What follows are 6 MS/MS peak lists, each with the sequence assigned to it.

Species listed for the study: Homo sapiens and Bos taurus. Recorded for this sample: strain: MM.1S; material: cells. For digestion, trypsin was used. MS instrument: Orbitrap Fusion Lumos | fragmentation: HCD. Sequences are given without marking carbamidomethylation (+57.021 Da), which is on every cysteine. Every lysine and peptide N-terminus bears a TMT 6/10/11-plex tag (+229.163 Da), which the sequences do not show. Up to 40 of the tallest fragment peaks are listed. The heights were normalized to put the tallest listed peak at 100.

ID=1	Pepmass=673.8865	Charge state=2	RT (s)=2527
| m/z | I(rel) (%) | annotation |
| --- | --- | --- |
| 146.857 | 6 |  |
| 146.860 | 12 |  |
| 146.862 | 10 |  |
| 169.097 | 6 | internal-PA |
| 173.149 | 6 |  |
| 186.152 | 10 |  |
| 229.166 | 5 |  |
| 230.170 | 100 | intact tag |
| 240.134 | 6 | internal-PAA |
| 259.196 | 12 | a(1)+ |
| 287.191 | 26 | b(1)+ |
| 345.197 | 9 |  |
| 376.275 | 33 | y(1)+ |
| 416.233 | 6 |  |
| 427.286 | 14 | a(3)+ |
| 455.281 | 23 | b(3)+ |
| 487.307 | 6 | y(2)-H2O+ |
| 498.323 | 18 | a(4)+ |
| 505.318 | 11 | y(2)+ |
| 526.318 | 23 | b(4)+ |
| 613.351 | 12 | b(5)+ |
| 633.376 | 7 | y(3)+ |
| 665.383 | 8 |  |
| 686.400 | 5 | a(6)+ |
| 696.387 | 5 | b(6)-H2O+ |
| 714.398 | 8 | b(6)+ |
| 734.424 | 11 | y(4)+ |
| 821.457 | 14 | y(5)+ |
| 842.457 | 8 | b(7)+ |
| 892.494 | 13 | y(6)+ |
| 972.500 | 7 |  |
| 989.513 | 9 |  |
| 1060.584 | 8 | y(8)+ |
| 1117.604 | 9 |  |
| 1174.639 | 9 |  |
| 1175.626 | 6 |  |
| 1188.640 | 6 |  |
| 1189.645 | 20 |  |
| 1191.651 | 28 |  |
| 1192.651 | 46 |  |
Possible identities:
#1 GPAASTQEK	0.99
Calculated mass: 1345.7607 Da
Backbone bonds with an ion: 7 of 8
From protein: Condensin complex subunit 1 (NCAPD2, Q15021)

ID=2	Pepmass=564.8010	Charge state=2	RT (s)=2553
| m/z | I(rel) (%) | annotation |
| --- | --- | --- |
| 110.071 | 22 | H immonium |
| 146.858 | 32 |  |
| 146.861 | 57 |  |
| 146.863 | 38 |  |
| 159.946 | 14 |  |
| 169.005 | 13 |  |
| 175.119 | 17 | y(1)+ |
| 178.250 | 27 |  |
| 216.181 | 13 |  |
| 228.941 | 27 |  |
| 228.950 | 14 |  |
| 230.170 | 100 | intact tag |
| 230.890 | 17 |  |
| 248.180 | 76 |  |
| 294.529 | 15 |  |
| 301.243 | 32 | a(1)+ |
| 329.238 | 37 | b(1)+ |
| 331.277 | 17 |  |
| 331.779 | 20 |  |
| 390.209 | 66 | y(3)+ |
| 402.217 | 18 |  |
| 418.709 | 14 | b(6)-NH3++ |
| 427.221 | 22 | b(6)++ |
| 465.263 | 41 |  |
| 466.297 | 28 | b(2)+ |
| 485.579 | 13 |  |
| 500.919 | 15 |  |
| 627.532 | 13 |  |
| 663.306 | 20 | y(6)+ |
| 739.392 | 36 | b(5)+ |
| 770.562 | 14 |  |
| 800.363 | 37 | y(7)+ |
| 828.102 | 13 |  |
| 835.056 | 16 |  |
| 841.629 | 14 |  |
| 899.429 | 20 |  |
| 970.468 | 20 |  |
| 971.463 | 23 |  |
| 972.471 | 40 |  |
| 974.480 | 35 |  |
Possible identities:
#1 VHSADNTR	0.99
Calculated mass: 1127.5886 Da
Backbone bonds with an ion: 5 of 7

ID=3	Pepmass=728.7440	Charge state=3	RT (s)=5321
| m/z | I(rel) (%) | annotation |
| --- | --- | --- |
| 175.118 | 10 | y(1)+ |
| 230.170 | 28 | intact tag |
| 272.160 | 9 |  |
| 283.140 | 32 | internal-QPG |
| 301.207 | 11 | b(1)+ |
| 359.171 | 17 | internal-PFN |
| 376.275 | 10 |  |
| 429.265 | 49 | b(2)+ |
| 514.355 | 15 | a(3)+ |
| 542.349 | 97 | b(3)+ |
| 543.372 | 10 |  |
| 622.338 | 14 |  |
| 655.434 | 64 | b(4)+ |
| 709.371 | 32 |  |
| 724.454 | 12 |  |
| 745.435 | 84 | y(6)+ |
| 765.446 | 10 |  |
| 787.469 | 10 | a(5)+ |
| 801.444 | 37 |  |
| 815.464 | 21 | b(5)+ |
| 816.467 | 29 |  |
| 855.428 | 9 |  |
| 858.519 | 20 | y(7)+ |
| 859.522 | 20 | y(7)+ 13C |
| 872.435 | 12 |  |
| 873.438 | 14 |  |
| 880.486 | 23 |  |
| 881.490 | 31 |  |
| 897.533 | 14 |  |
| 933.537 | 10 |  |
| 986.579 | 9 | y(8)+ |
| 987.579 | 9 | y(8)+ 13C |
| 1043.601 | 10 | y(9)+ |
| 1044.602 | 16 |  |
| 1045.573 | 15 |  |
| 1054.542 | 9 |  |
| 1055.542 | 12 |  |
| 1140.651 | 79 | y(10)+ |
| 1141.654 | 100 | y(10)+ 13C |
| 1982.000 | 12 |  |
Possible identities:
#1 AQLLCTQPGQLPFNVIR	0.99
Calculated mass: 2183.2088 Da
Backbone bonds with an ion: 11 of 16
From protein: Semaphorin-4A (SEMA4A, Q9H3S1)

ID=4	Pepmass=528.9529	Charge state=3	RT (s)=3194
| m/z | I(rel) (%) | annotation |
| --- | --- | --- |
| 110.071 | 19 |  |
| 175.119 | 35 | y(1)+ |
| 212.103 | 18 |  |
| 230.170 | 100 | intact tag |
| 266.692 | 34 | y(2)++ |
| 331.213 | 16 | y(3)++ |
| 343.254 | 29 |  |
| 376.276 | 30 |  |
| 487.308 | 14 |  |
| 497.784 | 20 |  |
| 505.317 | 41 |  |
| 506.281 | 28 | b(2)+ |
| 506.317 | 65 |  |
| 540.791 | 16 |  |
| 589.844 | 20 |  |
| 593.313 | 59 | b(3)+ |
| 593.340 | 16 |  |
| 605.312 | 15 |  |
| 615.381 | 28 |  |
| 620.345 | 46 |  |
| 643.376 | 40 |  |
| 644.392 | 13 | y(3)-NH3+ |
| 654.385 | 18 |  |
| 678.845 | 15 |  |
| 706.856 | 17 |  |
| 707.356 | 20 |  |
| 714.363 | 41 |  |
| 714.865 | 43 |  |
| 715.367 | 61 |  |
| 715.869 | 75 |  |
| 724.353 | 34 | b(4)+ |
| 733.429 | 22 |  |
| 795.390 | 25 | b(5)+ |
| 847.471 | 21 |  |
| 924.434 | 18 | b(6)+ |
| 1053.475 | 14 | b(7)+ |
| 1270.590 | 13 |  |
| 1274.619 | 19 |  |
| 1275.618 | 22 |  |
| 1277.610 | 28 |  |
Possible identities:
#1 FESMAEEKR	0.99
Calculated mass: 1583.8383 Da
Backbone bonds with an ion: 7 of 8

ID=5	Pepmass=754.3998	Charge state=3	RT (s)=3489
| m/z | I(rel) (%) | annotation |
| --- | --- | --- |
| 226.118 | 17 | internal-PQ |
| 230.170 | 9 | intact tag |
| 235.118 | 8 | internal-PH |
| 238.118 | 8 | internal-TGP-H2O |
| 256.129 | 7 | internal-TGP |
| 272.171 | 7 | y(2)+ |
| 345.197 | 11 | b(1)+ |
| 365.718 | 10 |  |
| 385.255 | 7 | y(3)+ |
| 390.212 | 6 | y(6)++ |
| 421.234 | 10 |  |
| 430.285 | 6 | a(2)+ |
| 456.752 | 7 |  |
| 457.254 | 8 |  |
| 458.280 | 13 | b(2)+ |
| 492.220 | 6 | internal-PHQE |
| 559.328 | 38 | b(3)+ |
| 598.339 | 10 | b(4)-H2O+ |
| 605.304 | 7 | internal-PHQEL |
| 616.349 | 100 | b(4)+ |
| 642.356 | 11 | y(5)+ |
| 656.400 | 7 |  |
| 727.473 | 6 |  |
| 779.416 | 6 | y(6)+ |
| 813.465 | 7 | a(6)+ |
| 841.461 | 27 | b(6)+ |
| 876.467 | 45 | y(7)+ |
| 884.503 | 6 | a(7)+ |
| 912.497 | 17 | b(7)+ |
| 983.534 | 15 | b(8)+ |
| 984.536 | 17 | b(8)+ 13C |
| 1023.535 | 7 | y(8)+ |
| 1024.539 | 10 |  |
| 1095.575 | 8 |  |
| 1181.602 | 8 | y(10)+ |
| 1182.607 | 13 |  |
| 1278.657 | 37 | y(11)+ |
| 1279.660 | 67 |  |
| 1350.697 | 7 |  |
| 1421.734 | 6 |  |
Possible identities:
#1 DITGPQAAPSAFPHQELPR	0.99
Calculated mass: 2260.1803 Da
Backbone bonds with an ion: 14 of 18
From protein: Lck-interacting transmembrane adapter 1 (LIME1, Q9H400)

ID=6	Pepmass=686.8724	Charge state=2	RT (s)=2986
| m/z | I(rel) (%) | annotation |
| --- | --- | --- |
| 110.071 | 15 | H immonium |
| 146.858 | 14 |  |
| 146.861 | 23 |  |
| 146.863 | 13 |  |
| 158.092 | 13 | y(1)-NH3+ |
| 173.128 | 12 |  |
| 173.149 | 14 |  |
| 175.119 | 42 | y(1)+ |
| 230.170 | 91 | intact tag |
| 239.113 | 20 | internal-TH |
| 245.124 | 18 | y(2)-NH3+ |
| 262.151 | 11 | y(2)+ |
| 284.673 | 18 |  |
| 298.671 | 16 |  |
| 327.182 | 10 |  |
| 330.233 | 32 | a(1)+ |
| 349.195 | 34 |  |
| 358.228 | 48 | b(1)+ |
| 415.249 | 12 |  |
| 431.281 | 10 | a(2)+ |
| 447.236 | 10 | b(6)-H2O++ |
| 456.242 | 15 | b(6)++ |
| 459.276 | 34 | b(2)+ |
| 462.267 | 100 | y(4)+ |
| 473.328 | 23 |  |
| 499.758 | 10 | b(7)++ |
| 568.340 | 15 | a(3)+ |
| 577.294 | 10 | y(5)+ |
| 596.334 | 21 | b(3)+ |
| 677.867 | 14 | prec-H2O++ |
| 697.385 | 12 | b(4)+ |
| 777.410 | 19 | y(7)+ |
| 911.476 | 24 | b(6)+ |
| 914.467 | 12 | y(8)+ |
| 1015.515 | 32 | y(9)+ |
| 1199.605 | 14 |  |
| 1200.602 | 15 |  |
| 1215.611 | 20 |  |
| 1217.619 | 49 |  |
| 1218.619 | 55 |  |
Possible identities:
#1 QTHTVDSLSR	0.99
Calculated mass: 1371.7309 Da
Backbone bonds with an ion: 9 of 9
From protein: E3 ubiquitin-protein ligase UHRF1 (UHRF1, Q96T88)